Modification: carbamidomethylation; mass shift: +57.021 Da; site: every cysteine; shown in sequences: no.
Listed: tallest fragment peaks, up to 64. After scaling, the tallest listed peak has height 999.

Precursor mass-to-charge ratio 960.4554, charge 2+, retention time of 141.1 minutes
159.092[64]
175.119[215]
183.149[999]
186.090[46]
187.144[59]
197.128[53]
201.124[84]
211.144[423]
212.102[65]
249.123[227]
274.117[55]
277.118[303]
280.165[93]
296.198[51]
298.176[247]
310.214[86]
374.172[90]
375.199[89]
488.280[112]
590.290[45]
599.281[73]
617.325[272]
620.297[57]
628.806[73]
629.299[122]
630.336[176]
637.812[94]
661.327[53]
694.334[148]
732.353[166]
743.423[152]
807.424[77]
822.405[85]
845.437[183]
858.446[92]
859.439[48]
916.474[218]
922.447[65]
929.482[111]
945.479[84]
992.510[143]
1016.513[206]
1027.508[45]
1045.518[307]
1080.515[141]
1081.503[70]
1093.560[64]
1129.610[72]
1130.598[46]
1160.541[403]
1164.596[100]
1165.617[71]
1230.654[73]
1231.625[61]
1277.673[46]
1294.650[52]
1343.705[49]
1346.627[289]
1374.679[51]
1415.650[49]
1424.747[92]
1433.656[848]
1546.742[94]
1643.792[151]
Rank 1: FEPISWDEALDEIAER [99%]
Modified residues: none; Molecular formula: C86H126N20O30; Theoretical neutral mass: 1918.8949 Da; Error: +0.7 ppm; Matched intensity: 67%; Cleavages seen: 13 of 15; From protein: Molybdopterin oxidoreductase (Rmet_3151, Q1LIK3); Location: 77-92; Organism: Cupriavidus metallidurans; Observed mass: 1918.896 Da
Peak assignments:
ion	m/z
W immonium	159.092
y1	175.119
int PI-CO	183.149
int IS	201.124
int PI	211.144
a2	249.123
int SW	274.117
b2	277.118
int PIS-H2O	280.165
int PIS	298.176
b3	374.172
y3	375.199
y4	488.280
int PISWD	599.281
y5	617.325
y6	732.353
y14^2	822.405
y7	845.437
y8	916.474
y9-H2O	1027.508
y9	1045.518
y10	1160.541
y11	1346.627
y12-H2O	1415.650
y12	1433.656
y13	1546.742
y14	1643.792

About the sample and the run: Taxonomy: Cupriavidus metallidurans CH34. Experimental condition: medium: Tris-buffered mineral salt medium with sodium gluconate. Digestion was done with trypsin. Spectra from Orbitrap Exploris 480, fragmentation method HCD.